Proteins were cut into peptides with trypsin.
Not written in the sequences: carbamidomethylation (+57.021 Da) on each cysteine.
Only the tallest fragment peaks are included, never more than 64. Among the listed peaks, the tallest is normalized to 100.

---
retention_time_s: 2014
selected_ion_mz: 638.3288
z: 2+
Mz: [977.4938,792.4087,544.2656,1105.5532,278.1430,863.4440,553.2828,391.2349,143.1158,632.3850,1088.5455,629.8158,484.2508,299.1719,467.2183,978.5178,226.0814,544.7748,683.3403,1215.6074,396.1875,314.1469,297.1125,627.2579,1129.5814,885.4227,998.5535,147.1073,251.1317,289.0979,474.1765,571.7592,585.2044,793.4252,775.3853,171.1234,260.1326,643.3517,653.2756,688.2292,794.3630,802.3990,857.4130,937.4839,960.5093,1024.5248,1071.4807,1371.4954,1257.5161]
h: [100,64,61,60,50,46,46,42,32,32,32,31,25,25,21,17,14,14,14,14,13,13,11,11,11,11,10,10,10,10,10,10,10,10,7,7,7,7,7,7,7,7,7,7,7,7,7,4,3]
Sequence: AVQNACQILMK (confidence 0.99)
Cleavages seen: 7 of 10; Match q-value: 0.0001; Order not shown by the fragments: A1-V2, Q7-I8, L9-M10
What each peak is:
977.49: y8
792.41: y6
1105.55: y9
863.44: y7
553.28: y9²⁺
391.23: y3
143.12: a2
632.39: y5
1088.55: y9-NH3
629.82: p-NH3²⁺
484.25: b5
299.17: b3
467.22: b5-NH3
544.77: y9-NH3²⁺
396.19: b4-NH3
314.15: internal QNA
627.26: b6-NH3
1129.58: b10
885.42: b8
147.11: y1
289.10: internal CQ
474.18: internal QNAC
793.43: y6+i
775.39: y6-NH3